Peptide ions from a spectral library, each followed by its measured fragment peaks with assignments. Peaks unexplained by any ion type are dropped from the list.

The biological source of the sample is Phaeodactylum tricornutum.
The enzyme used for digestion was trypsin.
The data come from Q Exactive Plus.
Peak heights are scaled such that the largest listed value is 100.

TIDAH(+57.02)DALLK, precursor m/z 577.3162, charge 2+
84.081 = 35 [immonium K-NH3] | 86.097 = 100 [immonium L/I] | 88.039 = 5 [immonium D] | 110.071 = 18 [immonium H] | 129.102 = 54 [y1-H2O] | 130.086 = 27 [y1-NH3] | 147.112 = 36 [y1] | 187.143 = 77 [a2] |
197.128 = 14 [b2-H2O] | 215.138 = 14 [b2] | 242.186 = 5 [y2-H2O] | 260.195 = 9 [y2] | 266.123 = 2 [AH(+57.02) internal] | 300.155 = 3 [IDA internal] | 310.112 = 4 [H(+57.02)D internal] | 330.166 = 5 [b3] |
381.148 = 6 [DAH(+57.02) internal] | 412.733 = 3 [y7^2] | 444.318 = 4 [y4] | 470.247 = 7 [y8^2] | 494.236 = 3 [IDAH(+57.02) internal] | 496.175 = 5 [DAH(+57.02)D internal] | 595.278 = 3 [b5] | 710.306 = 7 [b6] |
753.418 = 5 [y6] | 781.338 = 16 [b7] | 876.425 = 3 [b8-H2O] | 894.430 = 13 [b8] | 939.485 = 12 [y8] | 1007.498 = 2 [b9]
Confidence: fairly confident, 85%
Could also be: TIDAHD(+57.02)ALLK, doubtful, 5%

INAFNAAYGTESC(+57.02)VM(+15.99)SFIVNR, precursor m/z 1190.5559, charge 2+
175.119 = 45 [y1] | 200.138 = 6 [a2] | 228.134 = 55 [b2] | 257.123 = 15 [NAA internal] | 289.160 = 26 [y2] | 299.171 = 51 [b3] | 333.155 = 28 [NAF internal] | 388.230 = 36 [y3] |
404.193 = 16 [AFNA internal] | 501.313 = 23 [y4] | 543.259 = 7 [b5-NH3] | 614.289 = 17 [b6-NH3] | 631.318 = 20 [b6] | 648.382 = 6 [y5] | 685.328 = 18 [b7-NH3] | 702.357 = 10 [b7] |
735.412 = 17 [y6] | 865.418 = 7 [b8] | 882.447 = 17 [y7] | 1141.552 = 19 [y9] | 1158.561 = 7 [parent-CH4SO^2] | 1164.577 = 31 [y10-CH4SO] | 1228.575 = 29 [y10] | 1293.626 = 22 [y11-CH4SO] |
1357.623 = 23 [y11] | 1394.672 = 17 [y12-CH4SO] | 1451.689 = 100 [y13-CH4SO] | 1458.665 = 18 [y12] | 1497.690 = 7 [y13-H2O] | 1515.685 = 71 [y13] | 1614.755 = 72 [y14-CH4SO] | 1678.759 = 54 [y14] |
1685.790 = 52 [y15-CH4SO] | 1749.781 = 36 [y15] | 1820.812 = 9 [y16] | 1870.878 = 18 [y17-CH4SO] | 1934.872 = 8 [y17]
Confidence: confident, 99%